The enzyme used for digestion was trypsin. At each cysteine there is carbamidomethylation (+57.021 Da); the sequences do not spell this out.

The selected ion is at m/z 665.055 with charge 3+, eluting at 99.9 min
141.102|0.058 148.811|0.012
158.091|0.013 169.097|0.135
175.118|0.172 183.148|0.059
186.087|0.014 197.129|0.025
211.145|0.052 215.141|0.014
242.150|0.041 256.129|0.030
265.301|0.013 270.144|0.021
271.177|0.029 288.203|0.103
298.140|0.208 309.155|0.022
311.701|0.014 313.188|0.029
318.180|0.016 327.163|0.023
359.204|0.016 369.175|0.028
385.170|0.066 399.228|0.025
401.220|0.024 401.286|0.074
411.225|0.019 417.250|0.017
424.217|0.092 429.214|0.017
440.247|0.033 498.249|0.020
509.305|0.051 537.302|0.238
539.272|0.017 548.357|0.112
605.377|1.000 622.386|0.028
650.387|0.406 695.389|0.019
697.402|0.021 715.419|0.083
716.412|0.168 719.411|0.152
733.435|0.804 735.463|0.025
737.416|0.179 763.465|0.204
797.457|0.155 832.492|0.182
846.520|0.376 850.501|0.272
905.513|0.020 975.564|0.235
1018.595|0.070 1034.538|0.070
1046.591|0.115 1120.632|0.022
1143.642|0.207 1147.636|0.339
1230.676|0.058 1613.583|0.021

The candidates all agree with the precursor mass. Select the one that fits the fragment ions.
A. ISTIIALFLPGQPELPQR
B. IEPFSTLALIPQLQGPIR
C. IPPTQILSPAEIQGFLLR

Answer C: IPPTQILSPAEIQGFLLR. Match counts for b and y ions: 1 for A, 2 for B and 18 for C.

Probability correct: 99%
Explained peaks: 141.102: internal PA-CO, 158.091: y1-NH3, 169.097: internal PA, 175.118: y1, 183.148: a2, 186.087: internal QG, 211.145: b2, 242.150: internal QI, 256.129: internal SPA, 271.177: y2-NH3, 288.203: y2, 298.140: internal PAE, 309.155: internal PTQ-H2O, 318.180: internal GFL, 327.163: internal PTQ, 385.170: internal SPAE, 401.286: y3, 411.225: internal PAEI, 424.217: internal PPTQ, 440.247: internal PTQI, 509.305: a5, 537.302: b5, 548.357: y4, 605.377: y5, 650.387: b6, 716.412: y6-NH3, 733.435: y6, 763.465: b7, 832.492: b8-H2O, 846.520: y7, 850.501: b8, 975.564: y8, 1018.595: b10, 1046.591: y9, 1143.642: y10, 1147.636: b11, 1230.676: y11